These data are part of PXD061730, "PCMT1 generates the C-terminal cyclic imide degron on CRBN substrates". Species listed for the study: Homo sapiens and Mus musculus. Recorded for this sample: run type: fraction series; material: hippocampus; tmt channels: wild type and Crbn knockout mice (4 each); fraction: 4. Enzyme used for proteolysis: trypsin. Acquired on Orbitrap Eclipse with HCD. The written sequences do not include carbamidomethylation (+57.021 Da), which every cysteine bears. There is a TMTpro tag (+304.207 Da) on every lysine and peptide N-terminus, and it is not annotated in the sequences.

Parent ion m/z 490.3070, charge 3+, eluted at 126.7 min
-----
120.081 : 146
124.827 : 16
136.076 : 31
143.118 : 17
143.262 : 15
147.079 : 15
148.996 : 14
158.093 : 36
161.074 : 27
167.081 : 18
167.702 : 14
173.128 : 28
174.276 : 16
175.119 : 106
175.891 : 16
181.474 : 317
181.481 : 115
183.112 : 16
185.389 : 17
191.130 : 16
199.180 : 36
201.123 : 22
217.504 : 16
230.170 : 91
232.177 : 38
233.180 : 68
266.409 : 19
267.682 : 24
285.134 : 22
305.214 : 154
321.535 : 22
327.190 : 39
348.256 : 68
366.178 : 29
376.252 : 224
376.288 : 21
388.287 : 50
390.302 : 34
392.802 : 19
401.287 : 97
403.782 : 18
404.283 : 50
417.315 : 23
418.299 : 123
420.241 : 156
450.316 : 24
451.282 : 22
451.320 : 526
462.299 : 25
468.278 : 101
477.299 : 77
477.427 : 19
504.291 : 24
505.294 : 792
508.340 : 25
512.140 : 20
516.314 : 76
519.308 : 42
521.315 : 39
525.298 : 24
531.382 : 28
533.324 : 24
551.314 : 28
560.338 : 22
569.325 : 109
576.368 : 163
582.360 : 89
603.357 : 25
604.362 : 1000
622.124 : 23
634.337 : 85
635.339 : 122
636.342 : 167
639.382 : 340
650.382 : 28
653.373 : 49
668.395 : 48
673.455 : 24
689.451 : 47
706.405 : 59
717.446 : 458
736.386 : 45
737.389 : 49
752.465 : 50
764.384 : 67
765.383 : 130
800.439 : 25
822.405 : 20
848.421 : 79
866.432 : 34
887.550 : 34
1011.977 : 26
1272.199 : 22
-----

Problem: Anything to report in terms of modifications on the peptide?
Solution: Negative.

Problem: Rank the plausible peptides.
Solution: AEVLLGMK
Conf.: near certain

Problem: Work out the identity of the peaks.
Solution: 305.21 -> intact tag; 348.26 -> a1; 376.25 -> b1; 451.32 -> y1; 477.30 -> a2; 505.29 -> b2; 576.37 -> a3; 582.36 -> y2; 604.36 -> b3; 639.38 -> y3; 689.45 -> a4; 717.45 -> b4; 752.47 -> y4; 887.55 -> b6

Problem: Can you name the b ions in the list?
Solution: b1, b2, b3, b4 and b6.